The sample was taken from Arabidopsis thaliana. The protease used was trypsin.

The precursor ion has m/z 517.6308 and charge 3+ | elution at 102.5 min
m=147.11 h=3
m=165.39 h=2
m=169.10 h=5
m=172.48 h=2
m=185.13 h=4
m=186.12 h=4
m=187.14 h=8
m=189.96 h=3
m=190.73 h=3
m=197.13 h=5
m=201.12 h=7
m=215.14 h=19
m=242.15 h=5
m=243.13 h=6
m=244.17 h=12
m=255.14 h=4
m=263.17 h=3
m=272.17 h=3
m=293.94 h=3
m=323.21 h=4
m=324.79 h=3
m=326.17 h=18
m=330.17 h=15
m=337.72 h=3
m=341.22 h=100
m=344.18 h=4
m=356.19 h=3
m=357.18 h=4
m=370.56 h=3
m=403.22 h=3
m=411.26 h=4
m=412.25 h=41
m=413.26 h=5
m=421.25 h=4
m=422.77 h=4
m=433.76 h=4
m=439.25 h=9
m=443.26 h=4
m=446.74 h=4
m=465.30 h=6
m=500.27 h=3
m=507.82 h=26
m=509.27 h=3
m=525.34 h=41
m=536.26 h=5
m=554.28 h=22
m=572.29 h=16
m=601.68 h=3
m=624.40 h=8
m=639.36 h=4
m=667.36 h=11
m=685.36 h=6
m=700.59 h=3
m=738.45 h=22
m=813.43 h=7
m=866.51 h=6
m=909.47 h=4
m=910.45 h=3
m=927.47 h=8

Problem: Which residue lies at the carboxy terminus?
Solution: K = lysine.

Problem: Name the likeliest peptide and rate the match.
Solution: ELTLDIQNVIAPPK (secure)

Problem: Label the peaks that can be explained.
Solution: {"y3": 341.22, "y4": 412.25, "y5": 525.34, "y7": 738.45, "b5-H2O": 554.28, "a2": 215.14, "b3-H2O": 326.17, "b5": 572.29, "int. TLD": 330.17, "y2": 244.17, "b6-H2O": 667.36, "b4-H2O": 439.25, "y6": 624.40, "b8": 927.47, "b7": 813.43, "y8": 866.51, "b2": 243.13, "int. IQ": 242.15, "int. AP": 169.10, "int. IA": 185.13, "b3": 344.18, "b8-H2O": 909.47, "y3-H2O": 323.21, "y8++": 433.76, "int. DIQ": 357.18, "b8-NH3": 910.45, "y5++": 263.17, "int. IQN": 356.19, "y1": 147.11}